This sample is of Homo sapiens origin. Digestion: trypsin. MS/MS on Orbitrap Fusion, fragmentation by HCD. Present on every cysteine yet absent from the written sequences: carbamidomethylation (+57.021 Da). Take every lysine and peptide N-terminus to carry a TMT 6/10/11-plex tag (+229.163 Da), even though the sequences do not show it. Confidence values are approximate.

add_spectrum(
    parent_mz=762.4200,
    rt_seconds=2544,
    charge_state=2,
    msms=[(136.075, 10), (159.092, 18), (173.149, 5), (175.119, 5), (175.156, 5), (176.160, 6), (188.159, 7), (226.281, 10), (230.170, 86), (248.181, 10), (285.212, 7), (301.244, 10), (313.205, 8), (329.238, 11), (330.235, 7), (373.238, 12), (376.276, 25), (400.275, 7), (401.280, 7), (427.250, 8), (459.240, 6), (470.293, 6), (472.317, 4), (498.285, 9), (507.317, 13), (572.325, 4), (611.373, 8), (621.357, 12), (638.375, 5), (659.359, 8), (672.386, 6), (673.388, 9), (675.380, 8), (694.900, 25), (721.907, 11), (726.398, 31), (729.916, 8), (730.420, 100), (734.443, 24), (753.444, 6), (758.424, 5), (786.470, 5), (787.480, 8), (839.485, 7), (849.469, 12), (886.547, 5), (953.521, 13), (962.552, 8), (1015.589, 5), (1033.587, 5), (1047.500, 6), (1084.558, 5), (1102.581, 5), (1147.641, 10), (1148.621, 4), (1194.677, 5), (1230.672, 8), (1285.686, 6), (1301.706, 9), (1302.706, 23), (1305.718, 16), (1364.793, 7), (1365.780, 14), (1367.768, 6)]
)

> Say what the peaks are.
cleaved tag: 230.170
y1: 376.276
b2-64: 427.250
b3-64: 498.285
y2: 507.317
b4-64: 611.373
y3: 621.357
b4: 675.380
b5-64: 726.398
precursor-64(2+): 730.420
y4: 734.443
b6-64: 839.485
y5: 849.469
b7-64: 953.521
y6: 962.552
y7-18: 1015.589
y7: 1033.587
b8-64: 1084.558
y8: 1147.641

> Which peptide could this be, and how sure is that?
M(ox)NALDLNMK [0.99]

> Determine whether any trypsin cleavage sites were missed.
No missed sites.

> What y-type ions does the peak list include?
y1, y2, y3, y4, y5, y6, y7 and y8.

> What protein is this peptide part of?
Heme oxygenase 2 (HMOX2, P30519), residues 206 to 214.